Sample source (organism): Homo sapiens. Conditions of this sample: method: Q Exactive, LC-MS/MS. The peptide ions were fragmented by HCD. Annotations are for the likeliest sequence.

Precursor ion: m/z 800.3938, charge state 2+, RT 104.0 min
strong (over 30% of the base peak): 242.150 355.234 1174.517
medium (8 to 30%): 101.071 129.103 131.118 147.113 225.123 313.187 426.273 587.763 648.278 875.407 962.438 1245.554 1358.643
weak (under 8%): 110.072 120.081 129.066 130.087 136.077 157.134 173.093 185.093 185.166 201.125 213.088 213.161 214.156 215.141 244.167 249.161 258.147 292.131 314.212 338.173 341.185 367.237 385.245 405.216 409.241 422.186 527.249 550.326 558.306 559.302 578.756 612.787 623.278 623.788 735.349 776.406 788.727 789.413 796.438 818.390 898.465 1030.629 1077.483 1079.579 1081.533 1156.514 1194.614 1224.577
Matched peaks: y_3 +RSC(cam) at 422.186; y_5 +PE at 648.278; y_7 +GL at 818.390; y_8 +G at 875.407; y_9 +S at 962.438; y_11 +PD at 1174.517; y_11++ at 587.763; y_12 +A at 1245.554; y_12++ at 623.278; y_13 +I at 1358.643; b_2 +IQ at 242.150; b_3 +I at 355.234; b_4 +A at 426.273; y_11-H2O at 1156.514; y_11-H2O++ at 578.756; b_2-NH3 at 225.123; b_4-NH3 at 409.241; a_2 at 214.156; internal-PD-CO at 185.093; internal-PD at 213.088; internal-QIA at 313.187; internal-PDSGGL at 527.249; imm. Q at 101.071
Peptide call: IQIAPDSGGLPERSC(cam), 0.99
PTMs: carbamidomethylation on C15
Monoisotopic mass: 1598.7723 Da
Matched intensity: 75%
Bond coverage: 8 of 14
Protein's organism: Homo sapiens
Neutral mass: 1598.773 Da